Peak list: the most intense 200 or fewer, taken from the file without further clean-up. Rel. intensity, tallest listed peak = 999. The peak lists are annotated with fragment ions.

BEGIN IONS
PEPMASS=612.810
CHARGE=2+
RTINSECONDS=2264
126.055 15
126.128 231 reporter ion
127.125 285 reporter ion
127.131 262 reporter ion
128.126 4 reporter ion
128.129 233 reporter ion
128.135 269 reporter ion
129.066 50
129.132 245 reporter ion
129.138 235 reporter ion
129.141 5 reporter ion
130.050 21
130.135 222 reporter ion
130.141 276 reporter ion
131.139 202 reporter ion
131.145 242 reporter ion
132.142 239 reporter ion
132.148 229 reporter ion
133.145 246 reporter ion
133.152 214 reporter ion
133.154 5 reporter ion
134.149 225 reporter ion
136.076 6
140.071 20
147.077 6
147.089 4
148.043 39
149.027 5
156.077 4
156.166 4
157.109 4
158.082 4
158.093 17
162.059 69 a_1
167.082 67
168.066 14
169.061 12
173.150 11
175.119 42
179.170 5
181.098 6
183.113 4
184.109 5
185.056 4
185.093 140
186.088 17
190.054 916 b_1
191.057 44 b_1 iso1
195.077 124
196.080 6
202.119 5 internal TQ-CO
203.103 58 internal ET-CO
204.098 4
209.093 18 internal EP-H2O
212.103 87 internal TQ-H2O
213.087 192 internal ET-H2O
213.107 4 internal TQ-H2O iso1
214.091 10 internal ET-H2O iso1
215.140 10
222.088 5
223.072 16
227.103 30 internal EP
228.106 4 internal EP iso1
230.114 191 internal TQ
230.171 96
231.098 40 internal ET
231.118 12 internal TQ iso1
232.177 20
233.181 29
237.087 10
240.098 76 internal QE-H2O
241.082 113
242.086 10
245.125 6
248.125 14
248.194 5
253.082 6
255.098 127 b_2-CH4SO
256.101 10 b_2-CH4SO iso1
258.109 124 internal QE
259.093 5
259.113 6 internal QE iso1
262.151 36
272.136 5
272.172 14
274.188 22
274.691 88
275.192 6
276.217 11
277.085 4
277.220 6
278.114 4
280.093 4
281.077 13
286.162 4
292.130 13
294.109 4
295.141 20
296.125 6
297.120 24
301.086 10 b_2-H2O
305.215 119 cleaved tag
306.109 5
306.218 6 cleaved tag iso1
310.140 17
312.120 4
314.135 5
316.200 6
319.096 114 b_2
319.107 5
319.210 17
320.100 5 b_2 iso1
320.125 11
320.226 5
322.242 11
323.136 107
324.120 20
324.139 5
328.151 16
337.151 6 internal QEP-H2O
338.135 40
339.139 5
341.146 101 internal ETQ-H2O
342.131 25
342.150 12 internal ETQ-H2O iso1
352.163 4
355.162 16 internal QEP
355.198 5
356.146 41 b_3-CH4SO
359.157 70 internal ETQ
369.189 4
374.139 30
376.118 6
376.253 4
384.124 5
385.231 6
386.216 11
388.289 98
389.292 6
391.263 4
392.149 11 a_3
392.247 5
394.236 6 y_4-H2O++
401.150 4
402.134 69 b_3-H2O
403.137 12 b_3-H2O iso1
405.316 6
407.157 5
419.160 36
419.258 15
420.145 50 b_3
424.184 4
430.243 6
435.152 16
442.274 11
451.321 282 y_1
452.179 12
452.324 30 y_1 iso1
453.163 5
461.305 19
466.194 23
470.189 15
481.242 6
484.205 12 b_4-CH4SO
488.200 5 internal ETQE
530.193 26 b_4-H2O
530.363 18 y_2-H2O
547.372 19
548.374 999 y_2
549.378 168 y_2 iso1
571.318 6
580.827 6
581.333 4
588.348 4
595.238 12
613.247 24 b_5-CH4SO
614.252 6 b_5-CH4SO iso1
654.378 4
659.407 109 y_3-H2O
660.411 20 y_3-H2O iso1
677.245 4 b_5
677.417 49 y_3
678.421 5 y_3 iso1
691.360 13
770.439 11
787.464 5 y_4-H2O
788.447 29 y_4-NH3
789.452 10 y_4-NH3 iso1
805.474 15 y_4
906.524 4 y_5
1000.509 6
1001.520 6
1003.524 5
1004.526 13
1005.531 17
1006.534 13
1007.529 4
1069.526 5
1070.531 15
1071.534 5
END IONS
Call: [+42.0106]-M[+15.9949]ETQEPK[+304.2071] - 99%
Modifications: acetylation on the N-terminus, oxidation on M1 and a TMTpro tag on K7
Molecular formula: C45[13C]7H86N10[15N]2O19S
Share of listed intensity explained: 80%
Bonds covered: 6 of 6
Protein: ADP-sugar pyrophosphatase (Nudt5, Q6AY63)
Observed mass: 1223.605 Da

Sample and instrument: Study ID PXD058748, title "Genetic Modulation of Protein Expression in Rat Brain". Sampled organism(s): Rattus norvegicus. Sample conditions: material: whole brain. Digested with trypsin. Fragment spectra were generated by HCD and measured on Orbitrap Fusion.